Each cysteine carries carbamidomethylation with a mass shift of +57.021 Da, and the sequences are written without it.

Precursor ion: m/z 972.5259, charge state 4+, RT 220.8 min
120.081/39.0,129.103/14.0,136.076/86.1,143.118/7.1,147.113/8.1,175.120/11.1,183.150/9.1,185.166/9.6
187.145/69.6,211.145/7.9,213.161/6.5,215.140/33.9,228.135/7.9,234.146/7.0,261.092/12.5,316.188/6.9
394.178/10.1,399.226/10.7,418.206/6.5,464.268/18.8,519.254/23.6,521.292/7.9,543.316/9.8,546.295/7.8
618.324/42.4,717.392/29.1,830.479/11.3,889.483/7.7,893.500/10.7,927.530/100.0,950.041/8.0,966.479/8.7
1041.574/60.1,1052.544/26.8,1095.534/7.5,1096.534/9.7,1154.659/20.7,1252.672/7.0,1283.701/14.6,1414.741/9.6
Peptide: TLTTFIVSLYRVYIDLYFTYMEINPLVVTNER
How sure: 0.90
PTMs: none; Elemental formula: C183H280N40O51S; Monoisotopic mass: 3886.0267 Da; Error: +12.3 ppm; Share of listed intensity explained: 85%; Backbone bonds with an ion: 15 of 31; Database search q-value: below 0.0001; From protein: ATP-citrate synthase (A0A8R2R5N8); Taxon: Bombyx mori; Observed mass: 3886.074 Da; Residues the ladder does not order: T1-L2, T4-D15, Y17-Y20, N30-E31
Peaks accounted for: 120.081 Imm-F; 136.076 Imm-Y; 175.120 y1; 183.150 int. PL-CO; 185.166 int. IV-CO; 187.145 a2; 211.145 int. PL; 213.161 int. IV; 215.140 b2; 228.135 int. IN; 261.092 int. ME; 316.188 b3; 399.226 b4-H2O; 418.206 y3; 464.268 y8^2; 519.254 y4; 521.292 y9^2; 546.295 b5-H2O; 618.324 y5; 717.392 y6; 830.479 y7; 893.500 b15^2; 927.530 y8; 950.041 b16^2; 1041.574 y9; 1154.659 y10; 1283.701 y11; 1414.741 y12

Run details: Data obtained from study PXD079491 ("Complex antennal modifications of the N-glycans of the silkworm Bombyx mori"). Species sampled: Bombyx mori. The sample: extract: HILIC glycopeptide enrichment, trypsin in-solution digest. The peptides result from digestion with trypsin. Fragmentation by HCD; spectra measured on Q Exactive HF.